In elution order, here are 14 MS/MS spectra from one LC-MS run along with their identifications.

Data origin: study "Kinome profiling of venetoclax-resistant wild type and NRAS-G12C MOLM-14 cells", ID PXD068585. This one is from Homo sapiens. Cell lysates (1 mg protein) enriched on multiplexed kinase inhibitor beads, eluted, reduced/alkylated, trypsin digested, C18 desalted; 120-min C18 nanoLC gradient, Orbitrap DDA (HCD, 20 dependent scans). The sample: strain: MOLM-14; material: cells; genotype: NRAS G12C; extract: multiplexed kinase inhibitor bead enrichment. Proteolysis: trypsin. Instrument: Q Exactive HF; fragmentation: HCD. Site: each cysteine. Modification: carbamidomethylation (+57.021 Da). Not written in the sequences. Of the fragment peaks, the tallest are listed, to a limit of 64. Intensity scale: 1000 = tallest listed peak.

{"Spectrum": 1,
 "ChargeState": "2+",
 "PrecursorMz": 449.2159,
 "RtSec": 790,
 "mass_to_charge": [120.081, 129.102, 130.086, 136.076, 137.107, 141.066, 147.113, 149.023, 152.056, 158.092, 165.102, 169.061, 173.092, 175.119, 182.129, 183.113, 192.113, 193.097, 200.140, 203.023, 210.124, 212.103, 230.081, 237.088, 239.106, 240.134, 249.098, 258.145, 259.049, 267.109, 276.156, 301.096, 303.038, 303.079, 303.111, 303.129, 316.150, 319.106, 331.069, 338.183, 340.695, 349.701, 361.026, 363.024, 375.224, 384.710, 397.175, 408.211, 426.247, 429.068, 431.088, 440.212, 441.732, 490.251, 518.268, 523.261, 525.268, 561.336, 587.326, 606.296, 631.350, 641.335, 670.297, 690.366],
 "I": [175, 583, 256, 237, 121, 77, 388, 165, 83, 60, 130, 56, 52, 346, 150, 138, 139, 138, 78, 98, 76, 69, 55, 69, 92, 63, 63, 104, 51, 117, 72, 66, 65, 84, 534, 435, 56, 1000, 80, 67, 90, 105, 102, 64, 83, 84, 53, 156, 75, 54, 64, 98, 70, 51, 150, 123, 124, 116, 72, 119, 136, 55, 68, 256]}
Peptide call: QVM[+15.9949]NAYR
Match confidence: highly likely, 90%
Other contenders: -
Organism: Homo sapiens
Identified fragments:
y1 +R	175.119
y2 +Y	338.183
y4 +NA	523.261
y5 +M[+15.9949]	670.297
y1-NH3	158.092
y5-CH4SO	606.296
b2-H2O	210.124
a2	200.140
parent-H2O++	440.212
immonium Y	136.076

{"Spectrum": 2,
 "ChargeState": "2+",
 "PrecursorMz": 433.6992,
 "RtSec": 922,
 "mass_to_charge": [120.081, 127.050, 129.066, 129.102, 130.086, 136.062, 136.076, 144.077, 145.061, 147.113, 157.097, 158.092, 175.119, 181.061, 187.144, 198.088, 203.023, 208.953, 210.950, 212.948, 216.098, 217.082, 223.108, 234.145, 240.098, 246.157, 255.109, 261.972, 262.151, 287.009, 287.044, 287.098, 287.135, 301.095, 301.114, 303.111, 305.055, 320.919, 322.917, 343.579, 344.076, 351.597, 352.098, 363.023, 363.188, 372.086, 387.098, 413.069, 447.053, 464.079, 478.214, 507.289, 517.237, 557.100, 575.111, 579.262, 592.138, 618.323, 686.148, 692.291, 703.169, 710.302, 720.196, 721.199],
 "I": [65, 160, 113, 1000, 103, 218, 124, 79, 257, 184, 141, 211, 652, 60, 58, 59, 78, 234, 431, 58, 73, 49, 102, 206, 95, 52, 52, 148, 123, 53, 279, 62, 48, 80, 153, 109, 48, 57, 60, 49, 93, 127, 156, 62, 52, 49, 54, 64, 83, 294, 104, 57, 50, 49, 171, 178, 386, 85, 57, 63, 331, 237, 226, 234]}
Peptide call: GVMTDESK
Match confidence: almost certain, 99%
Other contenders: -
Organism: Homo sapiens
Identified fragments:
y1 +K	147.113
y2 +S	234.145
y3 +E	363.188
y4 +D	478.214
y5 +T	579.262
y6 +M	710.302
b2 +GV	157.097
y1-NH3	130.086
y6-H2O	692.291
a2	129.102

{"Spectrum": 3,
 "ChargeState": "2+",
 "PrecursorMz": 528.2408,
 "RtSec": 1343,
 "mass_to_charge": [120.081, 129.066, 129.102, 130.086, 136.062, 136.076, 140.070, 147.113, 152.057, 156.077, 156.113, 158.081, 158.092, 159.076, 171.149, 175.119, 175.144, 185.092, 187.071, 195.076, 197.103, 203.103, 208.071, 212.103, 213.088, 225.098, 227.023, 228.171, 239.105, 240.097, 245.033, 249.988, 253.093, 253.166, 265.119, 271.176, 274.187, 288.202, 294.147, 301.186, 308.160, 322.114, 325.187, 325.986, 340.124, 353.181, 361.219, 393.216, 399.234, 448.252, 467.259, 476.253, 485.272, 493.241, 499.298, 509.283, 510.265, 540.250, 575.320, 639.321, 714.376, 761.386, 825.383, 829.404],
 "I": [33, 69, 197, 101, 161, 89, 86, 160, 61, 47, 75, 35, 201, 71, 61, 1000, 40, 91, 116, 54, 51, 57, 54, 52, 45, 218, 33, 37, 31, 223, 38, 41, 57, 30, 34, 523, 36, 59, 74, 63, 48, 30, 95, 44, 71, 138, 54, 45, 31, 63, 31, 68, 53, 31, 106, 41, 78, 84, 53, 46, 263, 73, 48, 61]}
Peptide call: ETGEVM[+15.9949]VM[+15.9949]K
Match confidence: highly likely, 90%
Other contenders: -
Organism: Homo sapiens
Identified fragments:
y1 +K	147.113
y2 +M[+15.9949]	294.147
y3 +V	393.216
y4 +M[+15.9949]	540.250
y5 +V	639.321
y7 +GE	825.383
y1-H2O	129.102
y1-NH3	130.086
y4-CH4SO	476.253
y5-CH4SO	575.320
y7-CH4SO	761.386
b2-H2O	213.088
a2	203.103

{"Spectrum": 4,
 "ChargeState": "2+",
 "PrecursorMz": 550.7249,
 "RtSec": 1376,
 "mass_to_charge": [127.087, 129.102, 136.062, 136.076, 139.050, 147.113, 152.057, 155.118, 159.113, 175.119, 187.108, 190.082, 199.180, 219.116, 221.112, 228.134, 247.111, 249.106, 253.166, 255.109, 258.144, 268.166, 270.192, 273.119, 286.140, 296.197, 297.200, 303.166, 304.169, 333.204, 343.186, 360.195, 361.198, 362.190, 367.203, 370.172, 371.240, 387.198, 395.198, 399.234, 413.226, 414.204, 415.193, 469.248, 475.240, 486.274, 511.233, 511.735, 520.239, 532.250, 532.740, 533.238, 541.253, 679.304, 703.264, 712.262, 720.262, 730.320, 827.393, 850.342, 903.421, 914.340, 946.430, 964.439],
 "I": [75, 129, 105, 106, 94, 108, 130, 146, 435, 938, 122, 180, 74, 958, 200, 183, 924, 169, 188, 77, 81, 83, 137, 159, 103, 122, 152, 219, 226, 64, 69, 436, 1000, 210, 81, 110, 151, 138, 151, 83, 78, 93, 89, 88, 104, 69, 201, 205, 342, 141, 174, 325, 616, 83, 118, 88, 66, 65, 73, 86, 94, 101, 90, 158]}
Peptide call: SVAMCEM[+15.9949]EK
Match confidence: highly likely, 85%
Other contenders: -
Organism: Homo sapiens
Identified fragments:
y1 +K	147.113
y5	712.262
y7 +AM	914.340
b2 +SV	187.108
b3 +A	258.144
y1-H2O	129.102
y7-CH4SO	850.342
a2	159.113

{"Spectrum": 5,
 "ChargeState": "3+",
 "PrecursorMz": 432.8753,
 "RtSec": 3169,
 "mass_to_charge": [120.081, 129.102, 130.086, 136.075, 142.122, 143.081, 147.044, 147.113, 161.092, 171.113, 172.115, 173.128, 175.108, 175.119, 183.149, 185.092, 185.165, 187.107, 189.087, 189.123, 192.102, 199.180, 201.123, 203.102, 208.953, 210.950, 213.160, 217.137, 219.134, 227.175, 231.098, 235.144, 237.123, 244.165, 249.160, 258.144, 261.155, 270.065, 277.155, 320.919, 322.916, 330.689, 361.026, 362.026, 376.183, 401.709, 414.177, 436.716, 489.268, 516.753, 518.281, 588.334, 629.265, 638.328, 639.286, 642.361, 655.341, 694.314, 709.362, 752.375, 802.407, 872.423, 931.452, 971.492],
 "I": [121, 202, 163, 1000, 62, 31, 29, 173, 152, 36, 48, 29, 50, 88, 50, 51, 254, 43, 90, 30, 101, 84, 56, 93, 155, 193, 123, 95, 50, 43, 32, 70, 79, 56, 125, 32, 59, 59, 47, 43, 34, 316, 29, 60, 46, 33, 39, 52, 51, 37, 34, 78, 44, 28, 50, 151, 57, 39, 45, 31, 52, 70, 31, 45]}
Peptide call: YTTEFHELEK
Match confidence: almost certain, 99%
Other contenders: -
Organism: Homo sapiens
Identified fragments:
y1 +K	147.113
y4 +ELE	518.281
y5 +H	655.341
y6 +F	802.407
y6++	401.709
y7 +E	931.452
y8++ +T	516.753
y1-H2O	129.102
y1-NH3	130.086
y2-H2O	258.144
a2	237.123
internal EFH	414.177
immonium F	120.081
immonium Y	136.075

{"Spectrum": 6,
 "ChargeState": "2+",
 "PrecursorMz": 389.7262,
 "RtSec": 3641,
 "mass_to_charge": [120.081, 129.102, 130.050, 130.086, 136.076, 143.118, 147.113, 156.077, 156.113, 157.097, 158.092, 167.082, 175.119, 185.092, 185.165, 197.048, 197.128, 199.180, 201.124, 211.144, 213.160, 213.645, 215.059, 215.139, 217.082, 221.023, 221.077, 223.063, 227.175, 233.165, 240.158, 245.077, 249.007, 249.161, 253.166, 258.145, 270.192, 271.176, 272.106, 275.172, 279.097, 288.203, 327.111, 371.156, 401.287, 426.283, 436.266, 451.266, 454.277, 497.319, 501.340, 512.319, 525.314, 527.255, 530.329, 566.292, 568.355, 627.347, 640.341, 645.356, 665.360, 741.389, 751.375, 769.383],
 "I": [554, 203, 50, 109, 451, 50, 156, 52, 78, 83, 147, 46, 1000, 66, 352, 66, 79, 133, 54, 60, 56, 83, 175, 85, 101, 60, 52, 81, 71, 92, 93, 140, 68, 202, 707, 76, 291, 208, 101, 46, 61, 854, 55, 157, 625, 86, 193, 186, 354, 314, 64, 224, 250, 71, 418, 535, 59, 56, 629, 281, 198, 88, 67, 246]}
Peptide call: IVGTFNK
Match confidence: highly likely, 85%
Other contenders: -
Organism: Homo sapiens
Identified fragments:
y1 +K	147.113
y5	566.292
y6 +V	665.360
b2 +IV	213.160
y1-H2O	129.102
y1-NH3	130.086
a2	185.165
immonium F	120.081
Probably co-isolated: LRPSADELLR [z=3] - y1 175.119, b2 270.192, y2 288.203, y3 401.287, b4 454.277, b5 525.314, y4 530.329, b6 640.341, y5 645.356, b7 769.383

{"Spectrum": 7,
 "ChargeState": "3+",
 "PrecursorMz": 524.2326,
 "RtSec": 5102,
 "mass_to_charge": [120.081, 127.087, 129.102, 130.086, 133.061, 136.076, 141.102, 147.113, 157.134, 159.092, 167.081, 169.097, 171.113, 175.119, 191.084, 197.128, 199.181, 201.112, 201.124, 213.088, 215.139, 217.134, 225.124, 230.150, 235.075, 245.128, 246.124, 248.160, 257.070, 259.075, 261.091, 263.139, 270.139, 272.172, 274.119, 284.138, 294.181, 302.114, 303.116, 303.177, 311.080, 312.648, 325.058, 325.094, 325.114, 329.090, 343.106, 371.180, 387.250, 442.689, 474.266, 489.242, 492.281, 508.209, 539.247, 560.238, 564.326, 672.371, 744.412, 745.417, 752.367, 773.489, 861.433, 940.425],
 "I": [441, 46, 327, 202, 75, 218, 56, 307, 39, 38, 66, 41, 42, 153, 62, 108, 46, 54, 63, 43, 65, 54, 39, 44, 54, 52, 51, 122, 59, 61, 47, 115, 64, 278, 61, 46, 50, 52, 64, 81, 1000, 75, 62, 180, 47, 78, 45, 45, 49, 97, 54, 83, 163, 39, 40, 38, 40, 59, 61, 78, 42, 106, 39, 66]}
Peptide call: M[+15.9949]AQFHGMEMPFTK
Match confidence: highly likely, 95%
Other contenders: -
Organism: Homo sapiens
Identified fragments:
y1 +K	147.113
y2 +T	248.160
y4 +PF	492.281
y6 +EM	752.367
y8 +GM	940.425
y9++ +H	539.247
y1-H2O	129.102
y1-NH3	130.086
y2-H2O	230.150
y4-H2O	474.266
a2	191.084
immonium F	120.081

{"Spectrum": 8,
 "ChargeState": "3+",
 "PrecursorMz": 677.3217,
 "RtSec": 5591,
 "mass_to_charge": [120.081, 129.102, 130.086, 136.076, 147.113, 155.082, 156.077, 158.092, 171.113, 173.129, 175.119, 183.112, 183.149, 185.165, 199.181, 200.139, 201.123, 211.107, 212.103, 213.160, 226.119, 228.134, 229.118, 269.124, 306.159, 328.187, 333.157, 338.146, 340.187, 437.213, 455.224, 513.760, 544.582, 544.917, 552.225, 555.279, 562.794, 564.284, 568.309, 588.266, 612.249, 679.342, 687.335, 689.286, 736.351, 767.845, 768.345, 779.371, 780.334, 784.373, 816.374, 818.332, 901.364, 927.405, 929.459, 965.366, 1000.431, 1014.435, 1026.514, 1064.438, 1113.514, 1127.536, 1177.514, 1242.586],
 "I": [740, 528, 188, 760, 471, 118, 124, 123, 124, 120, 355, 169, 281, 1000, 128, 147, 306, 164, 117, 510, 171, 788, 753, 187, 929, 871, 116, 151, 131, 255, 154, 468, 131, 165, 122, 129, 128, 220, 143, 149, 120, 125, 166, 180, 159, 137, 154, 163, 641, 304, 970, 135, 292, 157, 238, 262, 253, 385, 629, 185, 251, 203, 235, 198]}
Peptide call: VLDAPGGGSVLVM[+15.9949]EHMDMR
Match confidence: almost certain, 99%
Other contenders: -
Organism: Homo sapiens
Identified fragments:
y1 +R	175.119
y2 +M	306.159
y4 +MD	552.225
y5 +H	689.286
y6 +E	818.332
y7 +M[+15.9949]	965.366
y8 +V	1064.438
y9 +L	1177.514
y14++	767.845
y15++ +P	816.374
b2 +VL	213.160
b3 +D	328.187
y1-NH3	158.092
y7-CH4SO	901.364
y8-CH4SO	1000.431
y9-CH4SO	1113.514
y15-CH4SO++	784.373
a2	185.165
internal PGG	212.103
internal APG	226.119
internal PGGG	269.124
internal PGGGSV	455.224
y14++ isotope	768.345

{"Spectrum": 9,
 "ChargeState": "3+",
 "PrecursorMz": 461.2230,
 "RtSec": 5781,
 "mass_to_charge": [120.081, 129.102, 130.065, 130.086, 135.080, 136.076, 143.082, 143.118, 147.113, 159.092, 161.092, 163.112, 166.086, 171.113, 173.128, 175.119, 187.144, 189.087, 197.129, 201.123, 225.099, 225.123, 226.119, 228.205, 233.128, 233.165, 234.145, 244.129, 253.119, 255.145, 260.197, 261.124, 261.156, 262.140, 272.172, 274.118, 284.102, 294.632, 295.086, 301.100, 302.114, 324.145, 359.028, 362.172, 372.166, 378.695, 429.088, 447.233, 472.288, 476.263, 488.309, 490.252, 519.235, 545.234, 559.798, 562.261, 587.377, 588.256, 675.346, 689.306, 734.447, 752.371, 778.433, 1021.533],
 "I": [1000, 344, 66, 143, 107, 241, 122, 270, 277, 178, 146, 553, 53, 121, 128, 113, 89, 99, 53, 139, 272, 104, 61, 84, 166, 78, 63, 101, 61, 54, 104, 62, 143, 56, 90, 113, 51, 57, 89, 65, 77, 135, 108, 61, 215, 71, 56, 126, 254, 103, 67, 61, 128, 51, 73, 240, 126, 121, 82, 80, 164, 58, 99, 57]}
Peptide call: HSFFSTIDWNK
Match confidence: almost certain, 99%
Other contenders: -
Organism: Homo sapiens
Identified fragments:
y1 +K	147.113
y2 +N	261.156
y3 +W	447.233
y4 +D	562.261
y5 +I	675.346
b2 +HS	225.099
b3 +F	372.166
b4 +F	519.235
y1-H2O	129.102
y1-NH3	130.086
y2-NH3	244.129
y4-NH3	545.234
b5-H2O	588.256
b5-H2O++	294.632
b6-H2O	689.306
immonium F	120.081
immonium W	159.092

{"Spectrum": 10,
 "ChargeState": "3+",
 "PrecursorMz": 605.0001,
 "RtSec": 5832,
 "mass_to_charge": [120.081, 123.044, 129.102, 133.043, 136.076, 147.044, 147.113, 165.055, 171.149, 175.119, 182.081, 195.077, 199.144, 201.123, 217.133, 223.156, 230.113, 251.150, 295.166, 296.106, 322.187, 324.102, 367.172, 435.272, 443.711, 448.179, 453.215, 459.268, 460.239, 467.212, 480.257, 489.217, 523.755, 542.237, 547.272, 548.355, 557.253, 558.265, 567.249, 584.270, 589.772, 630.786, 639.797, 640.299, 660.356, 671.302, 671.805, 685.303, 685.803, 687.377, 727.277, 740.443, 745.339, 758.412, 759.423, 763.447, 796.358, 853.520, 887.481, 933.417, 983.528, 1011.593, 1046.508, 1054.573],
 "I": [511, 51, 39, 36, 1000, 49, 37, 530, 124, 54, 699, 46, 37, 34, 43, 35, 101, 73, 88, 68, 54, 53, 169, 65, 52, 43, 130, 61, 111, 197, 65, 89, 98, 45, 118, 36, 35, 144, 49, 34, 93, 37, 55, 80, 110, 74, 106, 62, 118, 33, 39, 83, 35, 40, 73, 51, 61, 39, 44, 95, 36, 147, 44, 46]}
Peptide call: AIHLITNYGAVLSPSEK
Match confidence: almost certain, 99%
Other contenders: -
Organism: Homo sapiens
Identified fragments:
y1 +K	147.113
y4 +PSE	460.239
y5 +S	547.272
y6 +L	660.356
y7 +V	759.423
y9 +GA	887.481
b3 +AIH	322.187
b4 +L	435.272
b5 +I	548.355
b7 +TN	763.447
b9 +YG	983.528
b10 +A	1054.573
y1-H2O	129.102
immonium Y	136.076

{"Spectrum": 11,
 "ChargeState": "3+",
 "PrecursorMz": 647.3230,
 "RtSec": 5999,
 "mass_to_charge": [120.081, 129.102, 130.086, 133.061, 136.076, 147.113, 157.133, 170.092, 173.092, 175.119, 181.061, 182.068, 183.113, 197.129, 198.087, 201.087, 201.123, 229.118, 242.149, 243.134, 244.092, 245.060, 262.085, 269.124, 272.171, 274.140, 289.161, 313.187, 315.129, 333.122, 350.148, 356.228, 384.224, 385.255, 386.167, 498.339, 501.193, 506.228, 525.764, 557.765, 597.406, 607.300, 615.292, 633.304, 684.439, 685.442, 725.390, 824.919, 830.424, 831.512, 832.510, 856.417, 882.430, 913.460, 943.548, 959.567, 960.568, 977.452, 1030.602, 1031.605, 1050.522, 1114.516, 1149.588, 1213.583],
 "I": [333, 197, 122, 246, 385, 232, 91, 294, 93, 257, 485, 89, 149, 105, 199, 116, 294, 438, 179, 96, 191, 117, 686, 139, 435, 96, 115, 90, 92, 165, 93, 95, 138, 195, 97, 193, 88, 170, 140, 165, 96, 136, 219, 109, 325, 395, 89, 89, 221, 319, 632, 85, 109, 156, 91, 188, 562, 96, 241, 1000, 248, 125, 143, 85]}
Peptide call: LDAENAIVHM[+15.9949]GGQWLGGR
Match confidence: highly likely, 90%
Other contenders: -
Organism: Homo sapiens
Identified fragments:
y1 +R	175.119
y3 +GG	289.161
y8	830.424
y9 +M[+15.9949]	977.452
y10 +H	1114.516
y10++	557.765
y11 +V	1213.583
y11++	607.300
y16++	856.417
b2 +LD	229.118
y9-CH4SO	913.460
y10-CH4SO	1050.522
y10-CH4SO++	525.764
y11-CH4SO	1149.588
a2	201.123
Probably co-isolated: NM[+15.9949]AQFSVLLPR [z=2] - b2 262.085, y2 272.171, b3 333.122, y3 385.255, y4 498.339, y5 597.406, y6 684.439, y7 831.512, y8 959.567, y9 1030.602

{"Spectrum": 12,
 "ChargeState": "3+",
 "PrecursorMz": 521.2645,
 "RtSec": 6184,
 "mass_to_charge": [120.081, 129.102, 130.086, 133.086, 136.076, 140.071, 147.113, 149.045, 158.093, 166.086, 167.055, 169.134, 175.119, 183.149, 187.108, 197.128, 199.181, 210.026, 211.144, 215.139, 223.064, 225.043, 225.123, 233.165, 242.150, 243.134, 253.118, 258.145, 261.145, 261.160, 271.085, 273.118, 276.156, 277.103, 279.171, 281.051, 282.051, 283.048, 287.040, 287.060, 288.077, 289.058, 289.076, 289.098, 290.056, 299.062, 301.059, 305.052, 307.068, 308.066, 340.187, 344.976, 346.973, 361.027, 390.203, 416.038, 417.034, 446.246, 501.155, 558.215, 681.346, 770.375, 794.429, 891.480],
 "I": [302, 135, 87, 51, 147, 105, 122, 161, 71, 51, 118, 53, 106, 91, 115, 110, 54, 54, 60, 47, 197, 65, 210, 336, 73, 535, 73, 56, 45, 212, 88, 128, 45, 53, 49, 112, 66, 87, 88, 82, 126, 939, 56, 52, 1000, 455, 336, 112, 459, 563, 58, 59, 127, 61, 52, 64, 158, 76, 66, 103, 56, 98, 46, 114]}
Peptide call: NEEQGIPLEYLEK
Match confidence: highly likely, 90%
Other contenders: -
Organism: Homo sapiens
Identified fragments:
y1 +K	147.113
y2 +E	276.156
y5 +EYL	681.346
y6 +L	794.429
y7 +P	891.480
y7++	446.246
b5	558.215
y1-H2O	129.102
y1-NH3	130.086
y2-H2O	258.145
immonium Y	136.076

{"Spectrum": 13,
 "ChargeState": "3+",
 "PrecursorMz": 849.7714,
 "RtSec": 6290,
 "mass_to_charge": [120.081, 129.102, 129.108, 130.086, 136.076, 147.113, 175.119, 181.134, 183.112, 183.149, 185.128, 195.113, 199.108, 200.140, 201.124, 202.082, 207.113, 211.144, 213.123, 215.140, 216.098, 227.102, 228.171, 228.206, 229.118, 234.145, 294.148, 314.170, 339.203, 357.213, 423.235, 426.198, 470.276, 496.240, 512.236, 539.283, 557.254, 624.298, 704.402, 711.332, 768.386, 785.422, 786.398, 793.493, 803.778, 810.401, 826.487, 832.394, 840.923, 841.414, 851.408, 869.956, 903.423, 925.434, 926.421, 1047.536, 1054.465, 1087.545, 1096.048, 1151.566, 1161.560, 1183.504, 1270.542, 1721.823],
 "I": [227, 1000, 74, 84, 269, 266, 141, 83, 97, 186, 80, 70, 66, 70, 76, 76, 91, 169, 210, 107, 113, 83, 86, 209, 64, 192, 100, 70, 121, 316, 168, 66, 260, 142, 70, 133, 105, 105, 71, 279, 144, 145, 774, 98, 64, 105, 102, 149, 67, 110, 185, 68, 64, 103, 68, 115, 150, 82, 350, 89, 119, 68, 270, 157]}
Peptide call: KVEPPFKPLLQSEEDVSQFDSK
Match confidence: almost certain, 99%
Other contenders: -
Organism: Homo sapiens
Identified fragments:
y1 +K	147.113
y2 +S	234.145
y4 +FD	496.240
y5 +Q	624.298
y6 +S	711.332
y7 +V	810.401
y8 +D	925.434
y9 +E	1054.465
y10 +E	1183.504
y11 +S	1270.542
y15	1721.823
y19++	1096.048
b2 +KV	228.171
b3 +E	357.213
b7	826.487
y1-H2O	129.102
y1-NH3	130.086
y19-NH3++	1087.545
y20-H2O++	1151.566
b2-NH3	211.144
b3-H2O	339.203
internal PPFK	470.276
immonium F	120.081

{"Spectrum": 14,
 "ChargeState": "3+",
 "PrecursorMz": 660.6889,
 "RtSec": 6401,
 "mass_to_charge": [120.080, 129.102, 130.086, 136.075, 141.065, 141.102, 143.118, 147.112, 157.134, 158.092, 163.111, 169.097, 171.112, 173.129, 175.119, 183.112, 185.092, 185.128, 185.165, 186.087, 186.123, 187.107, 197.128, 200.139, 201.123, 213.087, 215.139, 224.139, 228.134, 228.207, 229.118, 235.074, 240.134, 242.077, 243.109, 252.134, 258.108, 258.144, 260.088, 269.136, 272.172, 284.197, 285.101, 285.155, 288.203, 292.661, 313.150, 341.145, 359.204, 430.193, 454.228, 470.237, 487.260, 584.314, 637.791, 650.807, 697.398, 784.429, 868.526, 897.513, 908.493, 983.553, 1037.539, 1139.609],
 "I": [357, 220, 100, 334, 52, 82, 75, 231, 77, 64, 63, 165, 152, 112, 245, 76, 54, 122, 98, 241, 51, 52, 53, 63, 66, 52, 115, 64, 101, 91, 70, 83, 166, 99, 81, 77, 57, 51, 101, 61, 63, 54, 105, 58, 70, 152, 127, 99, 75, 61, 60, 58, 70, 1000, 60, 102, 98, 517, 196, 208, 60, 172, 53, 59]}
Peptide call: GDSVALAVQNQLSIPQSPR
Match confidence: almost certain, 99%
Other contenders: -
Organism: Homo sapiens
Identified fragments:
y1 +R	175.119
y2 +P	272.172
y3 +S	359.204
y4 +Q	487.260
y5 +P	584.314
y5++	292.661
y6 +I	697.398
y7 +S	784.429
y8 +L	897.513
y10 +NQ	1139.609
b3 +GDS	260.088
b5 +VA	430.193
y1-NH3	158.092
y4-NH3	470.237
b3-H2O	242.077
b4-H2O	341.145
internal SVA-H2O	240.134
internal SVA	258.144
internal VAL	284.197
internal PQS	313.150